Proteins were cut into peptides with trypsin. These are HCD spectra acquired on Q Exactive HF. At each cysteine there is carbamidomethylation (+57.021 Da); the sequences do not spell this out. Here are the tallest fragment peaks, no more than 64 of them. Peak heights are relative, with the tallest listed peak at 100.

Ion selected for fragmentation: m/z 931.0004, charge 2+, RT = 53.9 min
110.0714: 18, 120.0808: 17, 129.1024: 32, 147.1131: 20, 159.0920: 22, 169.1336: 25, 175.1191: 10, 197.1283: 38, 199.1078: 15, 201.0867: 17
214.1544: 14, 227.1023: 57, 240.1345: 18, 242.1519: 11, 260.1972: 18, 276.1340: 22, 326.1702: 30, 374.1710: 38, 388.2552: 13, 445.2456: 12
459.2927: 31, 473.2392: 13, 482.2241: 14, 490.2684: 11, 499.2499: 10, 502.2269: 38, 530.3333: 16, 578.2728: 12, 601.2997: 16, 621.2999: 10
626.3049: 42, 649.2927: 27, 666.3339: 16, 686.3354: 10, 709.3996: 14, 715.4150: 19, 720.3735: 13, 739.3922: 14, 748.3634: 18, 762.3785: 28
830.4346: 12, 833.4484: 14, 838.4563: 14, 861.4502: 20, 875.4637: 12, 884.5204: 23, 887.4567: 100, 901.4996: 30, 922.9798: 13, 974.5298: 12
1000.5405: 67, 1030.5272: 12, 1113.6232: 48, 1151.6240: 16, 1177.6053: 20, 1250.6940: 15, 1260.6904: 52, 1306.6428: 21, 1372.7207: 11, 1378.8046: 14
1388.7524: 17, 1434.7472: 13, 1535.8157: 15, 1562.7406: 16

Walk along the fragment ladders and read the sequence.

The precursor has m/z 931.0004 and charge 2+, which gives a neutral mass of 1859.986 Da.

Reading the y ions from the C-terminus, with water plus a proton (19.018) as the start:
y1 147.1131: +128.0953 = K
y2 260.1972: +113.0841 = L/I
y3 388.2552: +128.0580 = Q
y4 459.2927: +71.0375 = A
y5 530.3333: +71.0406 = A
y7 715.4150: +185.0817 = possibly A + N, or G + Q
y8 830.4346: +115.0196 = D
y9 887.4567: +57.0221 = G
y10 1000.5405: +113.0838 = L/I
y11 1113.6232: +113.0827 = L/I
y12 1260.6904: +147.0672 = F
y13 1388.7524: +128.0620 = Q
y14 1535.8157: +147.0633 = F
What is left from the last y ion to MH+: 325.18 = a gap that this step does not resolve

b series from the N-terminal end, starting value H+ (1.007):
b2 197.1283: +196.1210 = possibly P + V
b3 326.1702: +129.0419 = E
b4 473.2392: +147.0690 = F
b5 601.2997: +128.0605 = Q
b6 748.3634: +147.0637 = F
b7 861.4502: +113.0868 = L/I
b8 974.5298: +113.0796 = L/I

These singly charged ions give only part of the sequence: <196.1210>EFQFLLGD<185.0817>AAQLK. L stands for leucine or isoleucine, which have the same mass.

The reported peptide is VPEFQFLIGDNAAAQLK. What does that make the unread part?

- VP: calculated 196.121, observed 196.1210
- NA: calculated 185.080, observed 185.0817
Whole peptide: calculated 1859.978 Da, measured 1859.986.

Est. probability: 99%
Peak annotations:
imm. F 120.0808
y1-H2O 129.1024
y1 147.1131
a2 169.1336
b2 197.1283
PE-CO internal 199.1078
QL-CO internal 214.1544
PE internal 227.1023
QL internal 242.1519
y2 260.1972
FQ internal 276.1340
b3 326.1702
PEF internal 374.1710
y3 388.2552
a4 445.2456
y4 459.2927
b4 473.2392
PEFQ internal 502.2269
y5 530.3333
b5 601.2997
PEFQF internal 649.2927
y7 715.4150
a6 720.3735
b6 748.3634
PEFQFL internal 762.3785
y8 830.4346
b7 861.4502
y9 887.4567
b8 974.5298
y10 1000.5405
y11 1113.6232
y12 1260.6904
y13 1388.7524
y14 1535.8157